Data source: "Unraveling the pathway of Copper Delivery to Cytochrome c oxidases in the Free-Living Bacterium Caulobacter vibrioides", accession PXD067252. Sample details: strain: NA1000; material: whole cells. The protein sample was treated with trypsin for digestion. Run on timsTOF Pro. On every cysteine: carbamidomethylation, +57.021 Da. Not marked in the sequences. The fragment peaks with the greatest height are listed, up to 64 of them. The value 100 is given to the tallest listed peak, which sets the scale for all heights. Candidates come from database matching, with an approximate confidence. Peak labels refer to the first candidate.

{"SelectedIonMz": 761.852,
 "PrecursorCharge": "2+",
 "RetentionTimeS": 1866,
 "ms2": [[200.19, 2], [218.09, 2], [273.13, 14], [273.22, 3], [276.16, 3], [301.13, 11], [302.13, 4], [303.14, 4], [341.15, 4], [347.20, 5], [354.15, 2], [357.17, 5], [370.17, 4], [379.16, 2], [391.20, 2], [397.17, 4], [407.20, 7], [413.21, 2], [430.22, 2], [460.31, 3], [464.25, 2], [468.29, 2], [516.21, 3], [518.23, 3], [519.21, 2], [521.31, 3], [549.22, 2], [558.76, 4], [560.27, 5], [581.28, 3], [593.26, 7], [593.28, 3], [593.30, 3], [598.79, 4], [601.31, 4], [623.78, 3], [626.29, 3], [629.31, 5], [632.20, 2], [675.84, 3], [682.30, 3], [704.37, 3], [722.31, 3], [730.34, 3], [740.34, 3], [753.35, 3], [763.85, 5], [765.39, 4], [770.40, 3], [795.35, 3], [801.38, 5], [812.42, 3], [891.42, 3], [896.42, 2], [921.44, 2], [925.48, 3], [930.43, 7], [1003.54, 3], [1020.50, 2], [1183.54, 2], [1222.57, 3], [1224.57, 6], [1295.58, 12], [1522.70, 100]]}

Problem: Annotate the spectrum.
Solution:
| m/z | ion |
|---|---|
| 407.20 | y3 |
| 593.28 | y4 |
| 722.31 | y5 |
| 397.17 | y6++ |
| 1222.57 | y10 |
| 301.13 | b2 |
| 629.31 | b5 |
| 730.34 | b6 |
| 801.38 | b7 |
| 930.43 | b8 |
| 558.76 | b9++ |
| 357.17 | b6-NH3++ |
| 273.13 | a2 |
| 601.31 | a5 |
| 753.35 | precursor-NH3++ |
| 1522.70 | precursor |
| 379.16 | internal YSQ |
| 516.21 | internal AEWE |

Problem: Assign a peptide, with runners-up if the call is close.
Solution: HYSQITAEWEMK (0.99)